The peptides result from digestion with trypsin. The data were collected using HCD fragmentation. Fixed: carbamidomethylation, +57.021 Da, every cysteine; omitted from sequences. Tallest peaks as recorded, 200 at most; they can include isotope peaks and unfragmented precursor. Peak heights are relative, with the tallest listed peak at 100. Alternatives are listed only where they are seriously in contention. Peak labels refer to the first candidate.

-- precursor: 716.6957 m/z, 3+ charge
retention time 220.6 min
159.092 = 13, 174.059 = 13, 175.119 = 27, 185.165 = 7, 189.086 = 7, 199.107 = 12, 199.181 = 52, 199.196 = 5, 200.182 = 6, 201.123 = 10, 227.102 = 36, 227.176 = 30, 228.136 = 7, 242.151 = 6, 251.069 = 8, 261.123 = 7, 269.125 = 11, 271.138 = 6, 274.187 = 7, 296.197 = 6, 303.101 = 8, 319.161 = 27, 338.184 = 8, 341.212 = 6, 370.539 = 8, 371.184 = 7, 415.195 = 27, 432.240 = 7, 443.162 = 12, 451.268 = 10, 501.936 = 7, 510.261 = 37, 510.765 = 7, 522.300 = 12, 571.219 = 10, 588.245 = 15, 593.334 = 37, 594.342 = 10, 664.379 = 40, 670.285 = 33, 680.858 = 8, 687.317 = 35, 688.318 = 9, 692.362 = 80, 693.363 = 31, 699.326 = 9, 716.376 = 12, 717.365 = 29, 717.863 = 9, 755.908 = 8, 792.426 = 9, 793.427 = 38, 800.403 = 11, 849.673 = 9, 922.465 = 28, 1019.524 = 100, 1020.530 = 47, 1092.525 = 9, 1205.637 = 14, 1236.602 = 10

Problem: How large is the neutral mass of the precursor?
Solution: The calculation (m/z − 1.00728) × 3 returns 2147.065 Da.

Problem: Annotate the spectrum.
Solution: 175.119 is y1+ +R; 338.184 is y2+ +Y; 451.268 is y3+ +L; 522.300 is y4+ +A; 593.334 is y5+ +A; 664.379 is y6+ +A; 793.427 is y7+ +E; 922.465 is y8+ +E; 1019.524 is y9+ +P; 510.261 is y9++; 588.245 is b4+; 687.317 is b5+ +V; 800.403 is b6+ +L; 443.162 is b3-NH3+; 571.219 is b4-NH3+; 670.285 is b5-NH3+; 199.107 is int. EP-CO; 199.181 is int. LL-CO; 201.123 is int. LS; 227.102 is int. EP; 227.176 is int. LL; 228.136 is int. QV; 200.182 is int. LL-CO 13C; 510.765 is y9++ 13C; 594.342 is y5+ 13C; 688.318 is b5+ 13C; 1020.530 is y9+ 13C

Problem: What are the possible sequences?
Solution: [Carbamyl]-MERQVLLSEPEEAAALYR
Chance of being right: 99%

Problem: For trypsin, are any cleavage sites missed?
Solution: 1, on the C-terminal side of R3.

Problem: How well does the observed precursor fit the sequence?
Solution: Calc. m/z 716.6966, error -1.3 ppm.